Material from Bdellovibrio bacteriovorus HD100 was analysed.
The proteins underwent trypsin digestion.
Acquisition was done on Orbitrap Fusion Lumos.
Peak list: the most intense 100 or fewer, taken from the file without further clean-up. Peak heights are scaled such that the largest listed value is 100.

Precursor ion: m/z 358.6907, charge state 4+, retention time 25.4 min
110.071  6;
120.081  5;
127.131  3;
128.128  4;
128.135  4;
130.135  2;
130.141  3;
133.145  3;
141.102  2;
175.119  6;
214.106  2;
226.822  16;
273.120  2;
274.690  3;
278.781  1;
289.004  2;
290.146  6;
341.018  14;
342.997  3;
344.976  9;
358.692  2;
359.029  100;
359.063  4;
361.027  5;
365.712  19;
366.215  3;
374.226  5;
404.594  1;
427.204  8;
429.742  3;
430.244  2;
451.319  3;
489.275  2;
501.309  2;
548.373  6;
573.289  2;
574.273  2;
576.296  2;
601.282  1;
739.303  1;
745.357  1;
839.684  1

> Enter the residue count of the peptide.
Residue count: 9.

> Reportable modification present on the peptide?
Yes. What should be reported: a TMTpro tag on the N-terminus.

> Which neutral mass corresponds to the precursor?
The calculation (m/z − 1.00728) × 4 returns 1430.734 Da.

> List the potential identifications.
(+304.21)-RGPDQFHDR
Probability correct: 0.99

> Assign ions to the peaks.
imm H at 110.07 | imm F at 120.08 | reporter ion at 127.13 | reporter ion at 128.13 | reporter ion at 128.14 | reporter ion at 130.14 | reporter ion at 130.14 | reporter ion at 133.15 | y1 at 175.12 | y3²⁺ at 214.11 | y2 at 290.15 | p⁴⁺ at 358.69 | b4²⁺ at 365.71 | b4²⁺ isotope at 366.22 | y3 at 427.20 | b5²⁺ at 429.74 | b5²⁺ isotope at 430.24 | b2-NH3 at 501.31 | y4 at 574.27

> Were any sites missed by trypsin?
Missed cleavages: 1; C-terminal to R1.